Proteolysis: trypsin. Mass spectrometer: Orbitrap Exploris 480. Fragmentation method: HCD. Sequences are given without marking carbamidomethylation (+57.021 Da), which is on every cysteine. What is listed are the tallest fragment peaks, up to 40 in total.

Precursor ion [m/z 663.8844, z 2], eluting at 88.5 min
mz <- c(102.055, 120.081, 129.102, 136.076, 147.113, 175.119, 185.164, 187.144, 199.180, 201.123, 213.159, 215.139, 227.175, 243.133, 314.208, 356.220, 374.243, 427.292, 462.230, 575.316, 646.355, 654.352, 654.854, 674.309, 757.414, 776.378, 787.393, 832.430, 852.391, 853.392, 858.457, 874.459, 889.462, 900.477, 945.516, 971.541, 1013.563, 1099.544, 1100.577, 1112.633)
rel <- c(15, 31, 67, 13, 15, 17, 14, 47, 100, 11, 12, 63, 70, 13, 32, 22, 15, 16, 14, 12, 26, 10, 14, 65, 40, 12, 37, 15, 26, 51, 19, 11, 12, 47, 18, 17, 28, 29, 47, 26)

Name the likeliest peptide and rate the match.
TIVILLPDTGER (almost certain, 99%)

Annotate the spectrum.
| m/z | ion |
|---|---|
| 175.12 | y1 +R |
| 462.23 | y4 +TGE |
| 674.31 | y6 +PD |
| 787.39 | y7 +L |
| 900.48 | y8 +L |
| 1013.56 | y9 +I |
| 1112.63 | y10 +V |
| 215.14 | b2 +TI |
| 314.21 | b3 +V |
| 427.29 | b4 +I |
| 187.14 | a2 |
| 102.06 | imm(E) |

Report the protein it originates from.
Cysteine synthase (cysK, A0A412P770, Bacteroides intestinalis), residues 290 to 301.

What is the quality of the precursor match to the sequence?
With a calculated m/z of 663.8850, the error comes to -0.9 ppm.

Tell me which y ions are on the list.
y1, y4, y6, y7, y8, y9 and y10.